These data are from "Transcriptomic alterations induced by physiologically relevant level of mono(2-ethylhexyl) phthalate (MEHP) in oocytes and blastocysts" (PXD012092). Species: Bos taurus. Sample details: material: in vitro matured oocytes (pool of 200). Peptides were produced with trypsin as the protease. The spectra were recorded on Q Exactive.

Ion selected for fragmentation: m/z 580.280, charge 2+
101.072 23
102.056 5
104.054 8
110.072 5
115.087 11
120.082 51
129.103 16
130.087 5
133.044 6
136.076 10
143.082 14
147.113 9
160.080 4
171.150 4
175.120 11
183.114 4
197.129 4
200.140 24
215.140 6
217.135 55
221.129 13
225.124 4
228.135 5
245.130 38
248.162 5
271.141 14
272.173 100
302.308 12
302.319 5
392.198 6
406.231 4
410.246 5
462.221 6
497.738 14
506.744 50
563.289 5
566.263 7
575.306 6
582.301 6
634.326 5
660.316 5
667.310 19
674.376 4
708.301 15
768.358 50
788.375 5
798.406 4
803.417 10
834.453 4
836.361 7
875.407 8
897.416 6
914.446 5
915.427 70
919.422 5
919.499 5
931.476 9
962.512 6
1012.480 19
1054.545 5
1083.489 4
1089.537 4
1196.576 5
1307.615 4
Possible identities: {"FPFTTC[Carbamidomethyl]GTTK": "secure, 99%"}
Modifications: carbamidomethylation on C6
Calculated mass: 1158.5379 Da
Matched intensity: 50%
Cleavages seen: 8 of 9
Source protein: Zona pellucida sperm-binding protein 4 (ZP4, Q9BH11)
Residues: 237-246
Species: Bos taurus
Stretches of unproven order: G7-T8
Peak identities: y8 at 915.43 | a2 at 217.14 | imm F at 120.08 | y9^2 at 506.74 | y7 at 768.36 | b2 at 245.13 | y9 at 1012.48 | y6 at 667.31 | y1-H2O at 129.10 | y9-H2O^2 at 497.74 | y1 at 147.11 | y5 at 566.26 | b3 at 392.20 | imm C(cam) at 133.04 | y8-H2O at 897.42 | y1-NH3 at 130.09 | y2 at 248.16 | y4 at 406.23